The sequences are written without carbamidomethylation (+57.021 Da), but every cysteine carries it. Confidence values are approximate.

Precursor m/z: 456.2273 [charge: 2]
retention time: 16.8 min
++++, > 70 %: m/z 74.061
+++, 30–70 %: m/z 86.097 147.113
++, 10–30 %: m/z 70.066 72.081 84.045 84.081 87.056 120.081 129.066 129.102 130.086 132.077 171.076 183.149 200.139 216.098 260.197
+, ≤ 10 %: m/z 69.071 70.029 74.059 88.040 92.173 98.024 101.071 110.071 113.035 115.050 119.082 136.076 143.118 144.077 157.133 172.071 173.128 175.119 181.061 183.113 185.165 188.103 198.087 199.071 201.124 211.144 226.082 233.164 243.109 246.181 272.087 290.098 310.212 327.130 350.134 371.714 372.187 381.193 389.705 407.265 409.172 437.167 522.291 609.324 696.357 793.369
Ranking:
1. TNSSDFIK (confident, 99%)
Elemental formula: C39H62N10O15
Monoisotopic mass: 910.4396 Da
Precursor error: +0.5 ppm
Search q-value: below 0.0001
Taxon: Aliivibrio salmonicida
Residues the ladder does not order: T1-N2
Fragment matches:
147.113 → y1
260.197 → y2
407.265 → y3
522.291 → y4
609.324 → y5
696.357 → y6
216.098 → b2
129.102 → y1-H2O
130.086 → y1-NH3
793.369 → y7-NH3
198.087 → b2-H2O
199.071 → b2-NH3
74.061 → a1
188.103 → a2
272.087 → int. SSD-H2O
290.098 → int. SSD
350.134 → int. SDF
437.167 → int. SSDF
84.081 → K-NH3 immonium
86.097 → L/I immonium
87.056 → N immonium
88.040 → D immonium
120.081 → F immonium

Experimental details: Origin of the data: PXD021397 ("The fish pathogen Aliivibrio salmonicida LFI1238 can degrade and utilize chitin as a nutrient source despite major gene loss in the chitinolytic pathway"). Source organism: Aliivibrio salmonicida LFI1238. Digest: trypsin. Acquisition: HCD on Q Exactive.